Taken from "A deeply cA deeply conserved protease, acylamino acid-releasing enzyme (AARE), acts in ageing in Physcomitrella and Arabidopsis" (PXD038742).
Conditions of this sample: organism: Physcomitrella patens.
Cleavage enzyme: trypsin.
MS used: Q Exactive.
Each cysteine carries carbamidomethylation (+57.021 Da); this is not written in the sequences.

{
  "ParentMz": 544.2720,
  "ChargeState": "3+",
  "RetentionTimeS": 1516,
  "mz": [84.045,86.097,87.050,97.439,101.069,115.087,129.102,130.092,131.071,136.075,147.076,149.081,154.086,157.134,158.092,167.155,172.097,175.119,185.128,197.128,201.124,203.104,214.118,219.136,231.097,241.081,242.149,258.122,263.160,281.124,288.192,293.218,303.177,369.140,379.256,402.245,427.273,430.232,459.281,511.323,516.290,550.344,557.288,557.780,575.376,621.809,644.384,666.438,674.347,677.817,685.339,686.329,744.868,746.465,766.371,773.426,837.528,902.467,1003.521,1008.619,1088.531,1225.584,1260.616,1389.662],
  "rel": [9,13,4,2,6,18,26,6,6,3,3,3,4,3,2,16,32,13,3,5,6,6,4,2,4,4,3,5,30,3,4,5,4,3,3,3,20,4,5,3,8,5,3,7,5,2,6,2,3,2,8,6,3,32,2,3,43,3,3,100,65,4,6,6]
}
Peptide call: AAVEEQTEEKNVQR
ID confidence: very high
Modified residues: none; Precursor mass error: -1.0 ppm; Bonds covered: 11 of 13; Protein match: Large ribosomal subunit protein uL5c (PHYPA_002810, A0A2K1L1W3); Protein positions: 59-72; Neutral mass: 1629.794 Da
Peak labels:
| m/z | ion |
|---|---|
| 175.119 | y1 |
| 303.177 | y2 |
| 402.245 | y3 |
| 516.290 | y4 |
| 644.384 | y5 |
| 773.426 | y6 |
| 902.467 | y7 |
| 1003.521 | y8 |
| 1260.616 | y10 |
| 1389.662 | y11 |
| 744.868 | y12^2+ |
| 242.149 | b3 |
| 158.092 | y1-NH3 |
| 557.288 | y9-H2O^2+ |
| 557.780 | y9-NH3^2+ |
| 621.809 | y10-H2O^2+ |
| 686.329 | y11-H2O^2+ |
| 115.087 | a2 |
| 84.045 | immonium E-H2O |